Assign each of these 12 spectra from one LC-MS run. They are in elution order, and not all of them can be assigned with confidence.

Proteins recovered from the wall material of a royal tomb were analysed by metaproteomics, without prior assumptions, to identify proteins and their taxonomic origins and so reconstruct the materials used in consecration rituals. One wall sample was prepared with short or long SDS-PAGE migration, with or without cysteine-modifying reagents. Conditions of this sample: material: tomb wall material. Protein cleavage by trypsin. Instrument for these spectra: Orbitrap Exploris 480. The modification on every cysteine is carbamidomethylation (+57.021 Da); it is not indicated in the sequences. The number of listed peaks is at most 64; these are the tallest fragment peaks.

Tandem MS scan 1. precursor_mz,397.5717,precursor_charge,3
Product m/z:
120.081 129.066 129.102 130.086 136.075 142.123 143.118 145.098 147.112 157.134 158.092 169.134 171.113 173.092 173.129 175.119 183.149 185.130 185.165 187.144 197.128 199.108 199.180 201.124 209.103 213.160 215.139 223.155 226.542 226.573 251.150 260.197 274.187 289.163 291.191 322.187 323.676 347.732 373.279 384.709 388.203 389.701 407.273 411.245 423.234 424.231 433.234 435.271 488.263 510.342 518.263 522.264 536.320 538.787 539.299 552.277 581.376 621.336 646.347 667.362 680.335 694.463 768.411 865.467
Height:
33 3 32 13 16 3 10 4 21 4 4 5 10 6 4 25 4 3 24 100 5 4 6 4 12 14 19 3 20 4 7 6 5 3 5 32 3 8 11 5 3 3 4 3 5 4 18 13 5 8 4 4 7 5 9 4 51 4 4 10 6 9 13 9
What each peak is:
y1-NH3: 158.09
y1: 175.12
a2: 185.17
b2: 213.16
y2: 274.19
y6^2: 384.71
y3: 411.25
y7-H2O^2: 424.23
y7^2: 433.23
y4: 539.30
y5: 667.36
y6: 768.41
y7: 865.47
Candidate sequences:
* VLIPTQQHVR | 0.99

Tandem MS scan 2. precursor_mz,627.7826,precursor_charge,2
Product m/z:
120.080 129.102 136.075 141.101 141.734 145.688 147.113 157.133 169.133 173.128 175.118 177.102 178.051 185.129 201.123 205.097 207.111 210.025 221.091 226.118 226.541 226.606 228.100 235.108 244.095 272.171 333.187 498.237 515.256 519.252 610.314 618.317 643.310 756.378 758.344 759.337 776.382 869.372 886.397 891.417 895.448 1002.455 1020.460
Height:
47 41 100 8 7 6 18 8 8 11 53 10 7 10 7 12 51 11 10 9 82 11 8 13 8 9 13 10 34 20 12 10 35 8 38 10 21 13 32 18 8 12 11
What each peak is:
Imm-F: 120.08
Imm-Y: 136.08
y1: 175.12
a2: 177.10
b2: 205.10
internal GY: 221.09
internal PQ: 226.12
y4: 515.26
y6: 643.31
y7: 758.34
y8-NH3: 869.37
y8: 886.40
Candidate sequences:
* FGYQDGAPQDR with an M+1 precursor | 0.99

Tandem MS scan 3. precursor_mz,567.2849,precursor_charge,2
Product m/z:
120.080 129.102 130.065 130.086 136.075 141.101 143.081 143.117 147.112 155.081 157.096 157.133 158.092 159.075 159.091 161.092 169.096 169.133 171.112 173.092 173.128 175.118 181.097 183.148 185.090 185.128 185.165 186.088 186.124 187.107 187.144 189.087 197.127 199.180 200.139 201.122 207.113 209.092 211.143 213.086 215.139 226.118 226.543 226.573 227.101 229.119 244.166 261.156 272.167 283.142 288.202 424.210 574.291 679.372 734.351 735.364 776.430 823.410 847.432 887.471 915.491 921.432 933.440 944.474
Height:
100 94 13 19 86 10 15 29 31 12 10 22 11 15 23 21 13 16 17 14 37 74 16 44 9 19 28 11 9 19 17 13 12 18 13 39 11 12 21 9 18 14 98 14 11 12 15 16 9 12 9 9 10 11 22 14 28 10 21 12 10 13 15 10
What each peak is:
Imm-F: 120.08
y1-H2O: 129.10
y1-NH3: 130.09
Imm-Y: 136.08
y1: 147.11
a2: 161.09
b2: 189.09
y2: 261.16
y5: 734.35
y6: 847.43
y7: 944.47
Candidate sequences:
* STPLFYYNK with an M+1 precursor | 0.65

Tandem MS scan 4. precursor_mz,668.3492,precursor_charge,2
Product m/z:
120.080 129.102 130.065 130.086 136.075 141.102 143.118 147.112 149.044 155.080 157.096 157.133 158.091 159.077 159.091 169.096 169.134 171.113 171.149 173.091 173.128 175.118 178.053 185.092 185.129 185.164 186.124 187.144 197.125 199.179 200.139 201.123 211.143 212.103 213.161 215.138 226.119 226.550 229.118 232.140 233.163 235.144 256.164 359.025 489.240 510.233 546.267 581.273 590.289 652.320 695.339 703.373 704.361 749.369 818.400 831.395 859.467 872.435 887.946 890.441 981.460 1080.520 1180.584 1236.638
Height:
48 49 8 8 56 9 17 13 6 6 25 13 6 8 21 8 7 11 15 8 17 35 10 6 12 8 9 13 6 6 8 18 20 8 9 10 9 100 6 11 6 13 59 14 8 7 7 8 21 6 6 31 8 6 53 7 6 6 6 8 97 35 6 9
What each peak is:
a2: 129.10
Imm-Y: 136.08
b2: 157.10
y1-NH3: 158.09
y1: 175.12
internal IT-CO: 187.14
internal DI-CO: 201.12
internal IT: 215.14
internal DI: 229.12
y2: 232.14
b3: 256.16
y4: 489.24
y5: 590.29
y6: 703.37
y7: 818.40
y8: 981.46
y9: 1080.52
Candidate sequences:
* VGVVYDITQQ(+0.98)GR | 0.60
* VGVVYDITQ(+0.98)QGR | 0.40
These differ only in where the modification sits.

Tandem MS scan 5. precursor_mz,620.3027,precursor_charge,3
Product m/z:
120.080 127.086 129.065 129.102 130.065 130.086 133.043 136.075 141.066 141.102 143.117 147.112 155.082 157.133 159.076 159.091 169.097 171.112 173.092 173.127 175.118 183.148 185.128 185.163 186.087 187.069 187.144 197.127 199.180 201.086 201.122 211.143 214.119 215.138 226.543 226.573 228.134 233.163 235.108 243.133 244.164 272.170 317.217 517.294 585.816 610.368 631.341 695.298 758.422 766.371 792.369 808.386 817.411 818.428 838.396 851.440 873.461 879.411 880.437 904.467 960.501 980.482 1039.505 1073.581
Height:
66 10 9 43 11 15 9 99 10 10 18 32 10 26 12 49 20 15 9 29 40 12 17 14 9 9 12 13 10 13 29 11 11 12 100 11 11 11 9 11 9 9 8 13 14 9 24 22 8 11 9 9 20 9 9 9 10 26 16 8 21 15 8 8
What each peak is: none made
Candidate sequences: no peptide assigned

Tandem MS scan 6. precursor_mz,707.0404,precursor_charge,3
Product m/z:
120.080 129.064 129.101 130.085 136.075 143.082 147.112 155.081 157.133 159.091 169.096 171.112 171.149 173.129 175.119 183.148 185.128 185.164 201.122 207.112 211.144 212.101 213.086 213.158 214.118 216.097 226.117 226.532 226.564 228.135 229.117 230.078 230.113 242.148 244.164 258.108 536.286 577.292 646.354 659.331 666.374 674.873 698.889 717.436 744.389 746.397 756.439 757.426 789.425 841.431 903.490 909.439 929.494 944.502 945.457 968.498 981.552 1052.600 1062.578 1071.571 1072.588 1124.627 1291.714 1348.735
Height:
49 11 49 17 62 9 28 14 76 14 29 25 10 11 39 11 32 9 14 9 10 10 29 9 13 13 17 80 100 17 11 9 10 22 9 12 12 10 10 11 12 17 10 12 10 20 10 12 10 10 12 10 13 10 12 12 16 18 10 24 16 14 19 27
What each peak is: none made
Candidate sequences: unidentified

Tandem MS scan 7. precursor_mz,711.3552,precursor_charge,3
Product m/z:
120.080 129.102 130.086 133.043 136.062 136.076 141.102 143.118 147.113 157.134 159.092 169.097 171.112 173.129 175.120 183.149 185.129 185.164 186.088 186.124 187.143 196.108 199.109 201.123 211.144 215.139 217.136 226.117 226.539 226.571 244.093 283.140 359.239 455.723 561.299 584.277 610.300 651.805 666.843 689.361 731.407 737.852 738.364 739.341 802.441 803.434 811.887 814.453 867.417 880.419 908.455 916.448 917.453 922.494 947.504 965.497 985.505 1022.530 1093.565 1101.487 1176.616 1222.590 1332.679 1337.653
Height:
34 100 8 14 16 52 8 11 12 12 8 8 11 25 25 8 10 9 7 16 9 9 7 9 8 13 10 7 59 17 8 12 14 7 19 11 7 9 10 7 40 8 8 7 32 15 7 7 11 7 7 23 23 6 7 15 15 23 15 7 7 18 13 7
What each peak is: none made
Candidate sequences: unknown

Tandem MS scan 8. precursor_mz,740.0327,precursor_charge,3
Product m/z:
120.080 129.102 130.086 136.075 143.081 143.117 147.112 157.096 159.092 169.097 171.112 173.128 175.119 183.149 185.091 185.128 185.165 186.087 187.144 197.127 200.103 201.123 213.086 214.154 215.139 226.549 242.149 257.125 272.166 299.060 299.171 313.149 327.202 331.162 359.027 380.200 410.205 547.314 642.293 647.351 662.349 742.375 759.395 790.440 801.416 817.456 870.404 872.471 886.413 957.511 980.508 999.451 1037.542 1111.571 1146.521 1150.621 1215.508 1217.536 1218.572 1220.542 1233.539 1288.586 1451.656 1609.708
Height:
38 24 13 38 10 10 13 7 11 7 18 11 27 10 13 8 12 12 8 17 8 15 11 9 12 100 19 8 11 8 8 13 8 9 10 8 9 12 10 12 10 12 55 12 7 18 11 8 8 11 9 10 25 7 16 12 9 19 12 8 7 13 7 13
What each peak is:
Imm-F: 120.08
y1: 175.12
y7^2: 380.20
y5: 547.31
y6: 662.35
y7-NH3: 742.38
y7: 759.40
y8: 872.47
b8: 886.41
b11-H2O: 1215.51
b11: 1233.54
Candidate sequences:
* GFQSIHESDMTLLPDVTTAR | 0.90

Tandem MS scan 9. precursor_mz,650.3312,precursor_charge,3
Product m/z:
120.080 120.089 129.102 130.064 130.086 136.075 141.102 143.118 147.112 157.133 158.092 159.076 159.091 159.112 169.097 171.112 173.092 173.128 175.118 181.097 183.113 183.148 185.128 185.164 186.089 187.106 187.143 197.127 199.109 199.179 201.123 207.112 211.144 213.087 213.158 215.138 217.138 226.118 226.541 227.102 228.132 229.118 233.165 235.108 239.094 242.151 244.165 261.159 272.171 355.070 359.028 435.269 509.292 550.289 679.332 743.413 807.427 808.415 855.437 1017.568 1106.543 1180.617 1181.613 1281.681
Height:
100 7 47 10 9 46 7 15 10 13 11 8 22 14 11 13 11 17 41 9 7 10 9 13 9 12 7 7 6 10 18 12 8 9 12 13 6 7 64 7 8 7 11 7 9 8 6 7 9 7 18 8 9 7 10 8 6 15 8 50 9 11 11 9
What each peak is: none made
Candidate sequences: no confident match

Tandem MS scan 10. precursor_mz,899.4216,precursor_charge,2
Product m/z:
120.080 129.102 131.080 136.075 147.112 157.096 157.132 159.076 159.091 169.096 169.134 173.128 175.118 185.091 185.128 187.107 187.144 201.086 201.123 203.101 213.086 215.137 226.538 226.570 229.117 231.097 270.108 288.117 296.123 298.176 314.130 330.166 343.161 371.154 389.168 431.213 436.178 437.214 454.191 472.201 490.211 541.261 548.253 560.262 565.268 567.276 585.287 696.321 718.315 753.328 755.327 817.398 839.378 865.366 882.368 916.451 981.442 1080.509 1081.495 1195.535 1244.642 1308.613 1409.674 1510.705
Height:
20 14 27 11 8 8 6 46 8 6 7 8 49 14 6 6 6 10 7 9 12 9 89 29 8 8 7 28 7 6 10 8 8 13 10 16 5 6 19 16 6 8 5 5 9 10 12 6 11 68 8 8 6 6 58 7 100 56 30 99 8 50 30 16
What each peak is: none made
Candidate sequences: none found

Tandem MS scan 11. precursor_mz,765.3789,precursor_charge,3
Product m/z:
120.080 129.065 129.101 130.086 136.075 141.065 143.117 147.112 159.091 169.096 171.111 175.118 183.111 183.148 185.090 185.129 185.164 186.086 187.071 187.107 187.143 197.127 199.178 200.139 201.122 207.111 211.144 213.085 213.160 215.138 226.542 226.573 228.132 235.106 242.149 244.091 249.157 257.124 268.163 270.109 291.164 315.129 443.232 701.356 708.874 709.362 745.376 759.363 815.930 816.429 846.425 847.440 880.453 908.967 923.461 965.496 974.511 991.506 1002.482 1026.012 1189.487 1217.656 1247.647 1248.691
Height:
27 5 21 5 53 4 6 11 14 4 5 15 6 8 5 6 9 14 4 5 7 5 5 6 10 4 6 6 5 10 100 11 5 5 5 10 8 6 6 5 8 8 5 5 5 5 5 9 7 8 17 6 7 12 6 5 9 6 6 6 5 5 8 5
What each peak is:
y1-H2O: 129.10
y1-NH3: 130.09
Imm-Y: 136.08
y1: 147.11
internal GAG: 186.09
b2: 244.09
y3: 291.16
b3: 315.13
y14^2: 708.87
prec-H2O^3: 759.36
y16^2: 815.93
y16^2 13C: 816.43
y9: 846.43
y17^2: 880.45
y18^2: 908.97
y10: 974.51
b19^2: 1002.48
y20^2: 1026.01
Candidate sequences:
* QDAYGETLAE(+14.02)EVKANLEGAGSK | 0.20
* QDAYGETLAEE(+14.02)VKANLEGAGSK | 0.20
These differ only in where the modification sits.

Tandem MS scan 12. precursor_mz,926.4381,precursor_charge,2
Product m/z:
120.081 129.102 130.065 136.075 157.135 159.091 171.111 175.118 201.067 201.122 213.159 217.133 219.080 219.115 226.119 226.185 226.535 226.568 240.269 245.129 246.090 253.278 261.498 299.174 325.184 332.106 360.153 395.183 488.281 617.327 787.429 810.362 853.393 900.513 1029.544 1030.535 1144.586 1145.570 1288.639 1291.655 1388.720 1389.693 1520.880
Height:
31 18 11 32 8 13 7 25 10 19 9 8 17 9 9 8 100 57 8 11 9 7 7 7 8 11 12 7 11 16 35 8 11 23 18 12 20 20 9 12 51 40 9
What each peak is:
Imm-F: 120.08
y1: 175.12
b2-H2O: 201.07
b2: 219.08
b3-H2O: 332.11
internal PFD: 360.15
y4: 488.28
y5: 617.33
y7: 787.43
y8: 900.51
y9: 1029.54
y10: 1144.59
y11: 1291.66
y12: 1388.72
Candidate sequences:
* MSMNPFDEIAVEE(+14.02)AVR | 0.80